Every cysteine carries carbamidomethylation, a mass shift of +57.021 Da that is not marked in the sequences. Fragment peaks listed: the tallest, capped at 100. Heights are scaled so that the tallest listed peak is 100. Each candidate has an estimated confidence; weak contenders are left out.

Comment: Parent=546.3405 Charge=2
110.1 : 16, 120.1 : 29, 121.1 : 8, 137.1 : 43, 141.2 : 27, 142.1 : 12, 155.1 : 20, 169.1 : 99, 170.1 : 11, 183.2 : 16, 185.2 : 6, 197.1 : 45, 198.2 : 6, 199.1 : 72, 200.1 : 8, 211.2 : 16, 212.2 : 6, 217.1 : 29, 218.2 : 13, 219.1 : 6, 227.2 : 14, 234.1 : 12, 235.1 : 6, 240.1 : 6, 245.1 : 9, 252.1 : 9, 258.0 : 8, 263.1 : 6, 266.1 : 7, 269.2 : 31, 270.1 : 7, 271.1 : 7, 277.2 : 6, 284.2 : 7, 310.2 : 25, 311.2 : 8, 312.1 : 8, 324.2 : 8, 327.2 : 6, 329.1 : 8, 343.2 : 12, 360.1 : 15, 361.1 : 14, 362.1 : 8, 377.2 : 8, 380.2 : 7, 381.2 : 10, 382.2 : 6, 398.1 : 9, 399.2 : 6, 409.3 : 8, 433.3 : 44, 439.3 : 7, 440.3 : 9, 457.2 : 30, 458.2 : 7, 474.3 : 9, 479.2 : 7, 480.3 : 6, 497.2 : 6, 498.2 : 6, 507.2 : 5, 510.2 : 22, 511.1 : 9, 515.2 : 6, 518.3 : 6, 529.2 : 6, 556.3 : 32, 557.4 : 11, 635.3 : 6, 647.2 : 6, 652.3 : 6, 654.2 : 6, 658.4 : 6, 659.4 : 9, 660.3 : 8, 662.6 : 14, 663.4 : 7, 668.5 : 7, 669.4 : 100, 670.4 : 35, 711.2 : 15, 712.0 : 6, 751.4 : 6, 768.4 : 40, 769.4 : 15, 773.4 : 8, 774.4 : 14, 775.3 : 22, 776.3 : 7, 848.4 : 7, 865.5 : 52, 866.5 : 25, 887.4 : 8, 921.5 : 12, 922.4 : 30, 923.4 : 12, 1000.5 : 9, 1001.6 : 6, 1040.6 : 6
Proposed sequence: LIPVLVNGMK[Label:13C(6)15N(2)], firm
Molecular formula: C44[13C]6H90N10[15N]2O12S
Precursor error: +0.1 ppm
Explained intensity: 38%
Cleavages seen: 7 of 9
Organism: Homo sapiens
Neutral mass: 1090.666 Da
Fragment annotation:
ion	m/z
y1-H2O+	137.1
y1+	155.1
a2+	199.1
b2+	227.2
b3+	324.2
y3+	343.2
y8++	433.3
y4+	457.2
y4+ isotope	458.2
y5+	556.3
y5+ isotope	557.4
y6-NH3+	652.3
y6+	669.4
y6+ isotope	670.4
y7-NH3+	751.4
y7+	768.4
y7+ isotope	769.4
y8-NH3+	848.4
y8+	865.5
y8+ isotope	866.5

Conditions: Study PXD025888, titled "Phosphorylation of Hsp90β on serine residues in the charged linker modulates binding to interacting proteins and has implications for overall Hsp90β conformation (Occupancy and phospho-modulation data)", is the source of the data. Source organism: Homo sapiens. MS/MS acquired on Orbitrap Fusion. MS2 resolution: low (0.5 m/z tolerance).